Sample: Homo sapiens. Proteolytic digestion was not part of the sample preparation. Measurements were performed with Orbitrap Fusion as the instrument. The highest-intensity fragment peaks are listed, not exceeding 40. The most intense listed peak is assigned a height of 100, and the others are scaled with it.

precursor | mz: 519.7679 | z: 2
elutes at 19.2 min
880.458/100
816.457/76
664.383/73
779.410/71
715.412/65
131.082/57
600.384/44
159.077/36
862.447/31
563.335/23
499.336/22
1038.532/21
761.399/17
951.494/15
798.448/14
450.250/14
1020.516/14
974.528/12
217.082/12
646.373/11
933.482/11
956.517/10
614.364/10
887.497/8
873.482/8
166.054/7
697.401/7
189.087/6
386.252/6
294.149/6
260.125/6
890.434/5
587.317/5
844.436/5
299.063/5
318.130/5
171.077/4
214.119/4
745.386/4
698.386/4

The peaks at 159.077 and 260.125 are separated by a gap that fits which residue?
Gap of 101.048 observed, consistent with residue mass 101.048 for threonine (T).

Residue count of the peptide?
9 amino acid residues.

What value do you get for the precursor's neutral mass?
The neutral mass is 1037.521 Da, from (m/z − 1.00728) × 2.

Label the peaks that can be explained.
{"166.054": "y1 +M(+15.99)", "294.149": "y2 +K", "450.250": "y3 +R", "563.335": "y4 +I", "664.383": "y5 +T", "779.410": "y6 +D", "880.458": "y7 +T", "951.494": "y8 +A", "159.077": "b2 +SA", "260.125": "b3 +T", "745.386": "b7", "873.482": "b8 +K", "386.252": "y3-CH4SO", "499.336": "y4-CH4SO", "600.384": "y5-CH4SO", "646.373": "y5-H2O", "715.412": "y6-CH4SO", "761.399": "y6-H2O", "816.457": "y7-CH4SO", "862.447": "y7-H2O", "887.497": "y8-CH4SO", "933.482": "y8-H2O", "131.082": "a2", "1038.532": "prec", "189.087": "internal TD-CO", "217.082": "internal TD", "318.130": "internal TDT"}

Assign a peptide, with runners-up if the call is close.
SATDTIRKM(+15.99) (0.99)

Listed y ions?
y1, y2, y3, y4, y5, y6, y7 and y8.

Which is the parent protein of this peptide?
Vacuolar protein sorting-associated protein 51 homolog (VPS51, Q9UID3), residues 117 to 125.

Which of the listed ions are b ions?
b2, b3, b7 and b8.